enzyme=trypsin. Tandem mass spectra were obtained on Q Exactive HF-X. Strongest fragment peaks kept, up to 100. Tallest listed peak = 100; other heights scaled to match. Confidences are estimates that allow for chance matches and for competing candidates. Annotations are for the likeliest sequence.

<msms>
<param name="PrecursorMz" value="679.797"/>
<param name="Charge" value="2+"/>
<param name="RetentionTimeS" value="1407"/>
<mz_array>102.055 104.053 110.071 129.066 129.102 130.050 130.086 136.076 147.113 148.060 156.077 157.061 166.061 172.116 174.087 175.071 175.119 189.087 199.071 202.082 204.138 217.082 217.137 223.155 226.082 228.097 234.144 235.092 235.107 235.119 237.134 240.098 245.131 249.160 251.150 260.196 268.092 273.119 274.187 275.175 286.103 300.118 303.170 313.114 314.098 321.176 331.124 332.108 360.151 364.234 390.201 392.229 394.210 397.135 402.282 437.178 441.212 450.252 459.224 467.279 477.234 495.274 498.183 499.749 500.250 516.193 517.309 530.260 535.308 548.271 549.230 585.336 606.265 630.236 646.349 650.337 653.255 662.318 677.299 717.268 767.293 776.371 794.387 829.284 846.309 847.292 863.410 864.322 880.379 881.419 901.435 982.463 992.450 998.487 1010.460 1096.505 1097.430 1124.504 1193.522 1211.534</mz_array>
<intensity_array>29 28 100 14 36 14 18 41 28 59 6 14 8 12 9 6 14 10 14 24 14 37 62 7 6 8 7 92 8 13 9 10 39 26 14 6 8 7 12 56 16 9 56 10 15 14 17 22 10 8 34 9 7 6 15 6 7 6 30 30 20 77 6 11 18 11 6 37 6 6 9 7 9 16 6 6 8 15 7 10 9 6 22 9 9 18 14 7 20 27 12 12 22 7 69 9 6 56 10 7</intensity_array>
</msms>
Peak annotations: 102.055 is immonium E, 104.053 is immonium M, 110.071 is immonium H, 130.050 is y1-H2O, 148.060 is y1, 174.087 is internal NS-CO, 202.082 is internal NS, 217.082 is y2-H2O, 217.137 is a2, 223.155 is internal IH-CO, 235.092 is y2, 235.119 is internal HP, 245.131 is b2, 251.150 is internal IH, 300.118 is internal PSD, 331.124 is y3-H2O, 332.108 is y3-NH3, 364.234 is internal LIH, 437.178 is internal HPSD, 441.212 is b8++, 467.279 is a4, 495.274 is b4, 516.193 is internal PSDSE, 606.265 is b11++, 630.236 is internal PSDSEN, 776.371 is b7-H2O, 794.387 is b7, 846.309 is y8-H2O, 847.292 is y8-NH3, 863.410 is b8-H2O, 864.322 is y8, 881.419 is b8, 982.463 is a9, 992.450 is b9-H2O, 1010.460 is b9, 1096.505 is a10, 1097.430 is y10-NH3, 1124.504 is b10, 1193.522 is b11-H2O, 1211.534 is b11
Best match: MLIHPSDSENSE (very strong)
Modified residues: none
Elemental formula: C55H87N15O23S
Calculated mass: 1357.5820 Da
Intensity explained: 55%